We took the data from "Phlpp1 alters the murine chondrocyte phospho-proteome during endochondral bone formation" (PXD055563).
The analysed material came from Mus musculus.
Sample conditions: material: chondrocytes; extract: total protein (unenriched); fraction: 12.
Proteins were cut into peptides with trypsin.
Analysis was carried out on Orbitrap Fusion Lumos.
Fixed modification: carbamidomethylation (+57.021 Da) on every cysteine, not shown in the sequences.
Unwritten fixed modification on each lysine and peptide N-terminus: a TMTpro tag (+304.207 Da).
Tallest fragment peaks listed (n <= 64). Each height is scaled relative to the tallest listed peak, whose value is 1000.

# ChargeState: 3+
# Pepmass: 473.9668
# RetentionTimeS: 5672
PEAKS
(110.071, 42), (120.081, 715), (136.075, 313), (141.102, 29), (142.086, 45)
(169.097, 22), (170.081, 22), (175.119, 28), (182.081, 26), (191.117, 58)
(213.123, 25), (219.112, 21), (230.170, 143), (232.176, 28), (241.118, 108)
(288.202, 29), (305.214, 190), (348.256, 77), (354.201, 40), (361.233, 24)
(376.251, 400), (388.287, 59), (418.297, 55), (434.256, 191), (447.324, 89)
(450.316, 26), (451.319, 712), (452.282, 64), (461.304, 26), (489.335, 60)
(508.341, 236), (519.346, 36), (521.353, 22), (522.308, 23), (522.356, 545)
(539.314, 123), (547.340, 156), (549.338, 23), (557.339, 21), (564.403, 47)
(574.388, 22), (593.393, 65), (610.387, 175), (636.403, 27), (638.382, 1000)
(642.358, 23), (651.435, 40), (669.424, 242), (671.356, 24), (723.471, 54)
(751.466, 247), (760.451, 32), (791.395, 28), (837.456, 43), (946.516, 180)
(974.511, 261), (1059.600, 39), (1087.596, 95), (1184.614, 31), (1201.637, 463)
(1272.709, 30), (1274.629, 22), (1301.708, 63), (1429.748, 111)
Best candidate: AVYIFAK
Chance of being right: 0.90
Modified residues: only the fixed ones
Formula: C57[13C]14H112N10[15N]4O15
Mass error: +0.2 ppm
Bond coverage: 5 of 6
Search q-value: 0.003
Measured neutral mass: 1418.879 Da
Stretches of unproven order: V2-Y3
Annotation: [(120.081, "F immonium"), (136.075, "Y immonium"), (191.117, "internal-FA-CO"), (219.112, "internal-FA"), (305.214, "tag ion"), (348.256, "a1"), (376.251, "b1"), (447.324, "a2"), (451.319, "y1"), (522.356, "y2"), (610.387, "a3"), (638.382, "b3"), (669.424, "y3"), (723.471, "a4"), (751.466, "b4")]